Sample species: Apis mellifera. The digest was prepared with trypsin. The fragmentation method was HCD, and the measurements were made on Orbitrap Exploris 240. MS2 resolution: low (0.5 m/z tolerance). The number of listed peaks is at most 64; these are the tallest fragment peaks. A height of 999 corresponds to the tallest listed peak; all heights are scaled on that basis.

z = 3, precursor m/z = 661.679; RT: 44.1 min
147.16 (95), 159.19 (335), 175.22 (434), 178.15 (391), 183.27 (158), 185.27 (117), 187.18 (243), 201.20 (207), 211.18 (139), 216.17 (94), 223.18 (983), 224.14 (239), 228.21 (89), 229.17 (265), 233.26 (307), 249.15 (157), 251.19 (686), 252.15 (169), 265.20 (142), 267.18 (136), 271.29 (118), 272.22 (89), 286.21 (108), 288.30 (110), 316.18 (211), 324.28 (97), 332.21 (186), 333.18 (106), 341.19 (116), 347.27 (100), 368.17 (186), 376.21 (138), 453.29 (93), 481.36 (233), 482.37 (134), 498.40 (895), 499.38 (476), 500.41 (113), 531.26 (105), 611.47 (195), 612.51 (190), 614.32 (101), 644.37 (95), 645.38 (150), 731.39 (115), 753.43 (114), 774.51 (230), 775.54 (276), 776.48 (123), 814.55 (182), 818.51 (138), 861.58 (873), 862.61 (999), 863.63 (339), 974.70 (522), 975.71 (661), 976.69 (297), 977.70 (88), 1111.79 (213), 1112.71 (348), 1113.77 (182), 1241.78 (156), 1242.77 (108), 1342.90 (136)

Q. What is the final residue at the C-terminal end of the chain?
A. Arginine (R).

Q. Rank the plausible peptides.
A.
- YSVEYTEHLSYIPIIR: 0.99

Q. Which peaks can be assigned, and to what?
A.
175.22  y(1)
201.20  y(3)^2
223.18  a(2)
233.26  b(2)-H2O
251.19  b(2)
271.29  y(2)-NH3
288.30  y(2)
332.21  b(3)-H2O
481.36  y(4)-NH3
498.40  y(4)
611.47  y(5)
614.32  a(5)
774.51  y(6)
861.58  y(7)
974.70  y(8)
1111.79  y(9)

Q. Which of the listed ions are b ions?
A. b2.